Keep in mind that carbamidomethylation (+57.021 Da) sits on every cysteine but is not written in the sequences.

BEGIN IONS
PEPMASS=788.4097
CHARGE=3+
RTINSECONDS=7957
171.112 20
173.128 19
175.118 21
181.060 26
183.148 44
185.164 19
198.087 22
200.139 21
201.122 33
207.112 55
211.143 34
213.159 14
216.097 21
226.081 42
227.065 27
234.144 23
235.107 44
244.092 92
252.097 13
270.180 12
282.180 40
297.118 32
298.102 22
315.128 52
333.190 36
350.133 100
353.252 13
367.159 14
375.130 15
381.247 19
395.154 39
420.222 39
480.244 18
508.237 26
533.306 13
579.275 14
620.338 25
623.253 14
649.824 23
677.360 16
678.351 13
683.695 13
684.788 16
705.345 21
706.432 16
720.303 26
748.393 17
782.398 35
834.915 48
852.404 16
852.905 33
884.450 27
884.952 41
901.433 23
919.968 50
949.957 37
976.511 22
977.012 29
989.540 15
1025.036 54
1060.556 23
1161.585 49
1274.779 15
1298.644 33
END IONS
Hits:
1. QDAPLAVLEQHGDQLQSLSWK	0.90
Chemical formula: C104H163N29O34 | Calculated monoisotopic mass: 2362.1917 Da | Bonds covered: 14 of 20 | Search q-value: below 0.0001 | Observed mass: 2362.207 Da
Ions assigned: y2 +WK = 333.190, y3 +S = 420.222, y4 +L = 533.306, y5 +S = 620.338, y6 +Q = 748.393, y8 +QL = 989.540, y10 +GD = 1161.585, y11 +H = 1298.644, y11 2+ = 649.824, y14 2+ +LEQ = 834.915, y15 2+ +V = 884.450, y16 2+ +A = 919.968, y17 2+ +L = 976.511, y18 2+ +P = 1025.036, y18 3+ = 683.695, y19 2+ +A = 1060.556, b2 +QD = 244.092, b3 +A = 315.128, y12-NH3 2+ = 705.345, b2-H2O = 226.081, b2-NH3 = 227.065, b3-H2O = 297.118, b3-NH3 = 298.102, b4-NH3 = 395.154, b5-NH3 = 508.237, b6-NH3 = 579.275, b7-H2O = 677.360, a2 = 216.097, precursor-H2O 3+ = 782.398, int AV = 171.112, int SL-CO = 173.128, int PL-CO = 183.148, int VL-CO = 185.164, int SL = 201.122, int PL = 211.143, int VL = 213.159, int APL = 282.180, int PLAV = 381.247, y15 2+ isotope = 884.952, y17 2+ isotope = 977.012

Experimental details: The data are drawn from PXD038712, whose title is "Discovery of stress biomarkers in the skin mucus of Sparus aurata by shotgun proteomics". Taxon: Sparus aurata. Recorded for this sample: material: skin mucus; treatment: hypoxia. Digested with trypsin. Which instrument? Q Exactive.